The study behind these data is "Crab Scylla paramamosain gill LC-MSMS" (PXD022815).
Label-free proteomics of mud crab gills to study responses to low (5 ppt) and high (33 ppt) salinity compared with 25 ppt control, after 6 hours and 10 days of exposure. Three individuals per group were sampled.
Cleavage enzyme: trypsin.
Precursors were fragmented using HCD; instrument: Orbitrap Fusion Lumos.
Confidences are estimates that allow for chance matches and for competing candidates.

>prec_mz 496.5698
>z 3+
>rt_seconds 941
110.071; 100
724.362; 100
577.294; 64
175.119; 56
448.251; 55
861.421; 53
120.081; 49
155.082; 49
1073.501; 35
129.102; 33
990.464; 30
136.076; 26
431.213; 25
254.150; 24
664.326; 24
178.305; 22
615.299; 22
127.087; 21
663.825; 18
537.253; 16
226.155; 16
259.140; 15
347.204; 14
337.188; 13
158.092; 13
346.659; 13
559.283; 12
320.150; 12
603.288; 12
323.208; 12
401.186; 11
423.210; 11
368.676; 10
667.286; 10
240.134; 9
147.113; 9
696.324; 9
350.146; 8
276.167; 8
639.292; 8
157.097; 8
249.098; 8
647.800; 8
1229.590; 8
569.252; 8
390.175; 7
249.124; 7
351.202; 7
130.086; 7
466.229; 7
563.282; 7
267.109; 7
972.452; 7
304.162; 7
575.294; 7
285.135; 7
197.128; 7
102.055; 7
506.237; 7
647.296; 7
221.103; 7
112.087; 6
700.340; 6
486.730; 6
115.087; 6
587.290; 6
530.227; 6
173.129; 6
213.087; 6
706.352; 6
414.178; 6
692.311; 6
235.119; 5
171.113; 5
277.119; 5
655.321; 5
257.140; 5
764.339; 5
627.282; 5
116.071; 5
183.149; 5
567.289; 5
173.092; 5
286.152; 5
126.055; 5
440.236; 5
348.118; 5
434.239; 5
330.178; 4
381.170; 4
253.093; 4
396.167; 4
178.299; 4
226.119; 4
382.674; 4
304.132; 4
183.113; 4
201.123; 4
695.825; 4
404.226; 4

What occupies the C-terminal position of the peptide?
Arginine (R).

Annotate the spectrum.
imm. H = 110.071; y6 = 724.362; y5 = 577.294; y1 = 175.119; y4 = 448.251; y7 = 861.421; imm. F = 120.081; int. PG = 155.082; y9-64 = 1073.501; int. GV-28 = 129.102; y8 = 990.464; y7(2+) = 431.213; int. PGV = 254.150; y12-64(2+) M+1 = 664.326; y11-64(2+) = 615.299; int. PG-28 = 127.087; y12-64(2+) = 663.825; y9-64(2+) = 537.253; y2-17 = 259.140; y3 = 347.204; y1-17 = 158.092; y5-18 = 559.283; a4 = 323.208; int. PGVM(+15.99) = 401.186; int. PGVM(+15.99)EH = 667.286; y2 = 276.167; int. GV = 157.097; int. EH-18 = 249.098; y11(2+) M+1 = 647.800; y11-64 = 1229.590; y9(2+) = 569.252; int. FE-28 = 249.124; b4 = 351.202; b6-64 = 563.282; int. EH = 267.109; y8-18 = 972.452; int. HF = 285.135; imm. E = 102.055; y11(2+) = 647.296; imm. R-17 = 112.087; b7-64 = 700.340; y8-18(2+) = 486.730; int. PGVM(+15.99)E = 530.227; y6-18 = 706.352; int. EHF = 414.178; int. FE = 277.119; int. HF-28 = 257.140; b7 = 764.339; b6 = 627.282; int. TA = 173.092; b5-64 = 434.239; y3-17 = 330.178; int. EHF-18 = 396.167; b7(2+) = 382.674; int. GVM(+15.99) = 304.132; y12(2+) = 695.825

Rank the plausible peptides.
PPGVM(+15.99)EHFETATR (confidence 99%)

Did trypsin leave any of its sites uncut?
Zero.